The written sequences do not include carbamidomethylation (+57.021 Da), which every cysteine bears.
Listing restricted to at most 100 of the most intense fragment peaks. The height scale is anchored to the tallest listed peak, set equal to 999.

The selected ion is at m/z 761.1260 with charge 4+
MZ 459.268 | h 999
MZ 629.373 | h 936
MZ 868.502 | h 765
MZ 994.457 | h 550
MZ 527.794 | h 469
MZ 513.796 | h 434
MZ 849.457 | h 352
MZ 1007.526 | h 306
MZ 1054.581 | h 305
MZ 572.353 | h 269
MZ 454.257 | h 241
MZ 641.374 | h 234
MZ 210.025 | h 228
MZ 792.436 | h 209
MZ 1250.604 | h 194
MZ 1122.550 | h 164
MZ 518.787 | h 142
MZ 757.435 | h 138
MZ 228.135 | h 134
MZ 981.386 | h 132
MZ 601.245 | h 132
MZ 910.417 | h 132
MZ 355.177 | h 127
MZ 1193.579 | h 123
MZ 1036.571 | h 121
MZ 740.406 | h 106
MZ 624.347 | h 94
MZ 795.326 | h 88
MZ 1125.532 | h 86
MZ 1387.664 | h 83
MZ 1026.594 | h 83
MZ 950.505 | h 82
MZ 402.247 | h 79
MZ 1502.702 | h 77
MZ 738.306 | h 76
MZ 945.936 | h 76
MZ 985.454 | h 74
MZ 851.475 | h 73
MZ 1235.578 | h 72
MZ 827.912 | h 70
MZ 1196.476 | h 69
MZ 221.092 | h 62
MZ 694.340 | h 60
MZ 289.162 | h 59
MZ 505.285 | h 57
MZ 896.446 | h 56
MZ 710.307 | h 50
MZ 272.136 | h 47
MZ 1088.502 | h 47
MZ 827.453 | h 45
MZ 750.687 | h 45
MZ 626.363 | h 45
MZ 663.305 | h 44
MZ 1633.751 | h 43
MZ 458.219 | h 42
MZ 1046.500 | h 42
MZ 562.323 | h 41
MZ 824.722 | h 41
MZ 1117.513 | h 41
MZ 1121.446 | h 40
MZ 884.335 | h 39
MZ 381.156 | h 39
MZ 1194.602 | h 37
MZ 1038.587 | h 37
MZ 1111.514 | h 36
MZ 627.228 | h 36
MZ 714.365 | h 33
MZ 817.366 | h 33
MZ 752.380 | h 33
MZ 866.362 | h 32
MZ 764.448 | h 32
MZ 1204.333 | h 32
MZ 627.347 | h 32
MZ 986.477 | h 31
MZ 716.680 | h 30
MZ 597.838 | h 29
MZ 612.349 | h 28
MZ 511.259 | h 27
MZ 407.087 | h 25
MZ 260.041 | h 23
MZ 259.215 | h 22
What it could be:
- NILRENKWPAWMDHGADGTGYGIGLNR (prob. 99%)
Modifications: none
Theoretical neutral mass: 3040.4726 Da
Mass error: +0.8 ppm
Bonds covered: 21 of 26
Protein: Uncharacterized protein (LtaPh_3637500, A0A640KV49)
Residues: 42-68
Species: Leishmania tarentolae
Assignments: internal-GY = 221.092, b2 = 228.135, y2-17 = 272.136, y2 = 289.162, internal-WPA = 355.177, y3 = 402.247, y4 = 459.268, b8-18^2+ = 518.787, b8^2+ = 527.794, y5 = 572.353, internal-PAWMD = 601.245, y6-17 = 612.349, b5 = 626.363, y6 = 629.373, y19^3+ = 663.305, y14^2+ = 694.340, internal-PAWMDH = 738.306, b6 = 740.406, b20^3+ = 750.687, y7 = 792.436, y16^2+ = 817.366, b13^2+ = 827.912, y8 = 849.457, b7-17 = 851.475, b7 = 868.502, b14^2+ = 896.446, y17^2+ = 910.417, y18^2+ = 945.936, y9 = 950.505, y19-18^2+ = 985.454, y19^2+ = 994.457, y10 = 1007.526, b8-18 = 1036.571, b18^2+ = 1046.500, b8 = 1054.581, b19-17^2+ = 1088.502, y11 = 1122.550, b20^2+ = 1125.532, b22^2+ = 1235.578, y13 = 1250.604, y14 = 1387.664, y15 = 1502.702, y16 = 1633.751

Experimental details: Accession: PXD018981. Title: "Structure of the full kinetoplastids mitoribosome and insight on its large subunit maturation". The study's record names Leishmania tarentolae and Trypanosoma cruzi cruzi. The digesting enzyme was trypsin. Spectra from Q Exactive, fragmentation method HCD.